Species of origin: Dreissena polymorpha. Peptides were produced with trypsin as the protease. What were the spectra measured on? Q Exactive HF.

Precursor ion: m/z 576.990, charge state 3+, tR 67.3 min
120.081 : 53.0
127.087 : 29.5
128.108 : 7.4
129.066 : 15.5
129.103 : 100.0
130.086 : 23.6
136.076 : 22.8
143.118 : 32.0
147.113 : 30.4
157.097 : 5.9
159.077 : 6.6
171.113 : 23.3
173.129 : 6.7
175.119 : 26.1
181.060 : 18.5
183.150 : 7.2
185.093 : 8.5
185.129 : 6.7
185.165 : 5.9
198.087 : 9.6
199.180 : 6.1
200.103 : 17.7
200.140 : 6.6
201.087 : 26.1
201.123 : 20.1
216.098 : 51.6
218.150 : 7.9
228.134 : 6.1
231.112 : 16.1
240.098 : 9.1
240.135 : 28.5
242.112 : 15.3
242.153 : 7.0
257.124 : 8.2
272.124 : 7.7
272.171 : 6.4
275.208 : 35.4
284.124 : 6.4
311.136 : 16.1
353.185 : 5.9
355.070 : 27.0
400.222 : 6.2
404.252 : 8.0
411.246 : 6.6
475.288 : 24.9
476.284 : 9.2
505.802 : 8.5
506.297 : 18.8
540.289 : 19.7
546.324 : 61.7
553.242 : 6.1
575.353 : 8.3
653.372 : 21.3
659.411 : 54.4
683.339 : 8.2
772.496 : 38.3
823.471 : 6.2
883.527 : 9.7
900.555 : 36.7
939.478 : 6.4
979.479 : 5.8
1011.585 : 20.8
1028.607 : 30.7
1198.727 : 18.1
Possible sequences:
1. [Acetyl]-ASQTTGIQQLLAAEKK	0.99
Molecular formula: C74H129N21O26; From protein: V-type proton ATPase subunit G (DPMN_153134, A0A9D4FIW9); Protein positions: 2-17
Fragment assignments:
y1-H2O: 129.103
y1-NH3: 130.086
y1: 147.113
b2: 201.087
int. AAE: 272.124
y2: 275.208
b3-H2O: 311.136
int. TGIQ: 400.222
y3: 404.252
y4: 475.288
y9-H2O++: 505.802
y9-NH3++: 506.297
y5: 546.324
y6: 659.411
b7-H2O: 683.339
y7: 772.496
y8-NH3: 883.527
y8: 900.555
y9-NH3: 1011.585
y9: 1028.607
y11: 1198.727